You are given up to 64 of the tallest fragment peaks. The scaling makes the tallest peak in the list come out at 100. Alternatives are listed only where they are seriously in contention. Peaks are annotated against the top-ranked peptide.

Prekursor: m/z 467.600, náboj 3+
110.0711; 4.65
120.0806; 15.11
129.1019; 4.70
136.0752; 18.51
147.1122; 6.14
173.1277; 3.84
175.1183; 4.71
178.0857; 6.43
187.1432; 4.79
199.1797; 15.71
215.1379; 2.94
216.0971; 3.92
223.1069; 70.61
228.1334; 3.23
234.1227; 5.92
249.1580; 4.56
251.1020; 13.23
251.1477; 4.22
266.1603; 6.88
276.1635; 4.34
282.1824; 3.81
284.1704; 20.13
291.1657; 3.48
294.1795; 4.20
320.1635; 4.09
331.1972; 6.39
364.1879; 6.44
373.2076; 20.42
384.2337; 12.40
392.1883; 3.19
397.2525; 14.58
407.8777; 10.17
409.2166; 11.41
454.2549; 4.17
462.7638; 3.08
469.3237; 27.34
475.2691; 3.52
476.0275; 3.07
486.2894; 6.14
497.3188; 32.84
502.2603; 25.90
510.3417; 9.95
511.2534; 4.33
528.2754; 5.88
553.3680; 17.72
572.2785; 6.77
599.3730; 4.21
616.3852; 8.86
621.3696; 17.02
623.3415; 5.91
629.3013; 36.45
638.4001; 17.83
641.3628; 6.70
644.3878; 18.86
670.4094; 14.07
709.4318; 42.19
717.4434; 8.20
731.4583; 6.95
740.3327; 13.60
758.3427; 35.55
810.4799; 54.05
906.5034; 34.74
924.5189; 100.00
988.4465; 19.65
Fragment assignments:
y1 +K 147.1122
y2 +H 284.1704
y3 +L 397.2525
y4 +L 510.3417
y5 +Q 638.4001
y6 +A 709.4318
y7 +T 810.4799
y8 +N 924.5189
y8^2 462.7638
y10^3 +II 384.2337
b2 +SY 251.1020
b3 +I 364.1879
y1-18 129.1019
y2-18 266.1603
y5-17 621.3696
y8-18 906.5034
y8-17^2 454.2549
a2 223.1069
int NT 216.0971
int IN 228.1334
int LH 251.1477
imm. H 110.0711
imm. Y 136.0752
Proposed peptide: SYIINTAQLLHK [99%]
Modified residues: none | Elemental formula: C64H105N17O18 | Intensity explained: 51% | Bonds covered: 10 of 11 | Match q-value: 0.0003 | Protein: OPA3-like protein (PPAR00522_LOCUS14984, A0A7S0YP67) | Position in protein: 35-46 | Stretches of unproven order: S1-Y2

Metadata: The sample was prepared from Polytomella sp. SAG 198.80. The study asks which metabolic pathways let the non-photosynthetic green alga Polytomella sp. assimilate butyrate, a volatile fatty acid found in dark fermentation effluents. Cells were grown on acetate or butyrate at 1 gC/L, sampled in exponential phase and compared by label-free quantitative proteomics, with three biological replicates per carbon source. The sample: strain: SAG 198.80; material: cells; medium: HBP medium with butyrate (1 gC/L); time: exponential growth phase. The proteins underwent trypsin digestion. Tandem mass spectra were obtained on Q Exactive HF.